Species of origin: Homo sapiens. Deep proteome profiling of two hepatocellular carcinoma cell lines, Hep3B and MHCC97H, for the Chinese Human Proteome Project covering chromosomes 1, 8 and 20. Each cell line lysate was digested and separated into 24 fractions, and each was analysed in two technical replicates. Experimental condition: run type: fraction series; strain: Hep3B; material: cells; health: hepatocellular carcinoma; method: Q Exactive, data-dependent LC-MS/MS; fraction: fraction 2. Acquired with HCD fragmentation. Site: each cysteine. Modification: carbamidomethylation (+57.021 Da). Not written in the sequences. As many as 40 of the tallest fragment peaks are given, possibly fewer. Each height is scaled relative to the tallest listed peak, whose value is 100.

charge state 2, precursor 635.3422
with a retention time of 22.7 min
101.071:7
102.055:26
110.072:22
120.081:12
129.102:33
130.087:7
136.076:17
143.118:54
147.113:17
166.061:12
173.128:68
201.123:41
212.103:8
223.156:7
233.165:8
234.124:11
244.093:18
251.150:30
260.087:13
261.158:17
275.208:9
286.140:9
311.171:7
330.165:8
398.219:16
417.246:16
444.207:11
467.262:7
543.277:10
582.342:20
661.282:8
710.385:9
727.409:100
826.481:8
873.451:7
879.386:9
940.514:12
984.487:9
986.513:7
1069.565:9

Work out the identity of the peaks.
- 147.113: y1+
- 261.158: y2+
- 417.246: y4+
- 727.409: y7+
- 826.481: y8+
- 940.514: y9+
- 1069.565: y10+
- 201.123: b2+
- 330.165: b3+
- 444.207: b4+
- 543.277: b5+
- 129.102: y1-H2O+
- 130.087: y1-NH3+
- 710.385: y7-NH3+
- 173.128: a2+
- 212.103: int PN
- 244.093: int EN
- 311.171: int NVP
- 467.262: int PNVGV
- 102.055: immonium E

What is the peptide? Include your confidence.
SLENVPNVGVNK (confidence 0.99)

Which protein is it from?
Biliverdin reductase A (BLVRA, P53004), residues 237 to 248.

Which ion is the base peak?
Ion: y7+. m/z: 727.409. Corresponds to the last 7 residues (PNVGVNK), charge 1+.

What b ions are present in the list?
b2, b3, b4 and b5.